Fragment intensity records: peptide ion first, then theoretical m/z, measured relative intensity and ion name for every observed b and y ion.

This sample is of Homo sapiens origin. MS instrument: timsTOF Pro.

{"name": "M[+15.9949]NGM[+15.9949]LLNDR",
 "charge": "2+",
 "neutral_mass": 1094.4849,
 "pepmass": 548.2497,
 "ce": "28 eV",
 "peakList": [[290.146,64,"y2"],[404.189,68,"y3"],[466.142,56,"b4"],[517.273,100,"y4"],[579.227,50,"b5"],[630.357,61,"y5"],[777.392,28,"y6"],[834.414,28,"y7"],[948.457,28,"y8"]]}

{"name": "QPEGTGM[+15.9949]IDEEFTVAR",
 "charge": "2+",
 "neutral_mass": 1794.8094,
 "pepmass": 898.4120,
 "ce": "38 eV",
 "peakList": [[345.224,86,"y3"],[355.161,52,"b3"],[446.272,100,"y4"],[513.230,47,"b5"],[593.341,60,"y5"],[830.371,40,"b8"],[851.426,40,"y7"],[966.453,48,"y8"],[1079.537,99,"y9"],[1226.572,29,"y10"],[1283.594,29,"y11"]]}

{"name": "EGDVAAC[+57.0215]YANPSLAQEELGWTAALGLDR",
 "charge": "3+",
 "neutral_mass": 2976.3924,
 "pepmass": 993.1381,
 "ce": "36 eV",
 "peakList": [[290.146,79,"y2"],[460.251,100,"y4"],[501.772,74,"y9++"],[543.241,44,"b6"],[573.336,67,"y5"],[644.373,55,"y6"],[703.272,83,"b7"],[715.410,33,"y7"],[715.867,50,"y13++"],[816.457,64,"y8"],[866.335,59,"b8"],[937.372,54,"b9"],[1002.537,38,"y9"],[1021.021,59,"y19++"],[1051.415,55,"b10"],[1059.558,27,"y10"],[1172.642,38,"y11"],[1218.087,67,"y22++"],[1289.124,56,"y24++"],[1301.685,43,"y12"],[1430.727,14,"y13"]]}